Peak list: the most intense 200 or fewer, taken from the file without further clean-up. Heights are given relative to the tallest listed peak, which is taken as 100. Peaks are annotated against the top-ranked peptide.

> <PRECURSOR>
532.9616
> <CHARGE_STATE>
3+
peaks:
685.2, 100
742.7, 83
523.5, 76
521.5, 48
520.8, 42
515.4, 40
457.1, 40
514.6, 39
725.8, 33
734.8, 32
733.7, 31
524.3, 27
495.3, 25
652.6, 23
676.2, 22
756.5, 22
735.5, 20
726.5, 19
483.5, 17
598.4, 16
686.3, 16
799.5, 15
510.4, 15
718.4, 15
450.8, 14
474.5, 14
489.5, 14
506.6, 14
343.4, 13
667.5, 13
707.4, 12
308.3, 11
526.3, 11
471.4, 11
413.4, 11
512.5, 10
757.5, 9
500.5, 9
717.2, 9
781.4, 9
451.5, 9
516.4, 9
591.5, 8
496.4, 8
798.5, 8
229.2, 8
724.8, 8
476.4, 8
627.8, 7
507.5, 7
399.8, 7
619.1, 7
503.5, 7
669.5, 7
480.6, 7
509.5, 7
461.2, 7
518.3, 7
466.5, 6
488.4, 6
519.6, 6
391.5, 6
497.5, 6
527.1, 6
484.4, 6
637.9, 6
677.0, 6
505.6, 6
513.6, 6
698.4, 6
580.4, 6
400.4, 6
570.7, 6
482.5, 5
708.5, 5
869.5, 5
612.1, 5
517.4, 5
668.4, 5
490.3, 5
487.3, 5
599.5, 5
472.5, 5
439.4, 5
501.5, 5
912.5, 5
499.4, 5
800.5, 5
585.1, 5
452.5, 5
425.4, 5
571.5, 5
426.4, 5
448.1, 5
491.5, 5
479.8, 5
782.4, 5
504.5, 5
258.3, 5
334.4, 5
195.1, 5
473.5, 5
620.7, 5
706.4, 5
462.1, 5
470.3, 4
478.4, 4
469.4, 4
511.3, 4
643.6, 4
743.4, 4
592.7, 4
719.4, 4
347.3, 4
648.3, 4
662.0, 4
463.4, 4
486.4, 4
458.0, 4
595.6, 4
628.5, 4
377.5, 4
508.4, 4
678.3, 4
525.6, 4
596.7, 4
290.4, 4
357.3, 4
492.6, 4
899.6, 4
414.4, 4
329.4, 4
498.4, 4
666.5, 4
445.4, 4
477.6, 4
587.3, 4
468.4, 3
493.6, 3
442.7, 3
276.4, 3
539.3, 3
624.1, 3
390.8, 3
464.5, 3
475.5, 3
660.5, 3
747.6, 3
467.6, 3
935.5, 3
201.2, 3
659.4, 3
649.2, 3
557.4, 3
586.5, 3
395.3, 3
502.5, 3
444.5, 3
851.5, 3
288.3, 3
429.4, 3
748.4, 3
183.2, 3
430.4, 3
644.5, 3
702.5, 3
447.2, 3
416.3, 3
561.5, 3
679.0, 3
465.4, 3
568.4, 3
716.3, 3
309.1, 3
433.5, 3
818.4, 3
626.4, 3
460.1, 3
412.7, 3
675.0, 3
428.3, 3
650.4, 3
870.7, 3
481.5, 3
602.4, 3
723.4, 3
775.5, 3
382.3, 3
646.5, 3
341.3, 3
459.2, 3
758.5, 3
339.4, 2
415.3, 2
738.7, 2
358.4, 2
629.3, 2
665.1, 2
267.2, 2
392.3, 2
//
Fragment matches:
- y6 or y12++, 685.2
- y13++, 742.7
- b13++, 725.8
- b12-H2O++, 652.6
- y5, 598.4
- b7, 799.5
- y9++, 506.6
- y3, 413.4
- b9++, 500.5
- b7-H2O or y7-NH3, 781.4
- y7, 798.5
- y5 iso1, 599.5
- b7 iso1, 800.5
- y3 iso1, 414.4
Top candidate: IDNNKLTISGKHEK
Confidence: very strong, 99%
Modified residues: none | Precursor mass error: -0.1 ppm | Explained intensity: 20% | Measured neutral mass: 1595.863 Da | Order not shown by the fragments: D2-K5, L6-T7, I8-S9, G10-K11, H12-E13

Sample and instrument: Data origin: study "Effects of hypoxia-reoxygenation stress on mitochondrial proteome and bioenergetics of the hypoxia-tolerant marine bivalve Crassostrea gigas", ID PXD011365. Source species: Magallana gigas. The sample: material: gill mitochondria; extract: phosphoprotein-enriched mitochondrial proteins. The sample was digested using trypsin. Fragment tolerance: 0.5 m/z.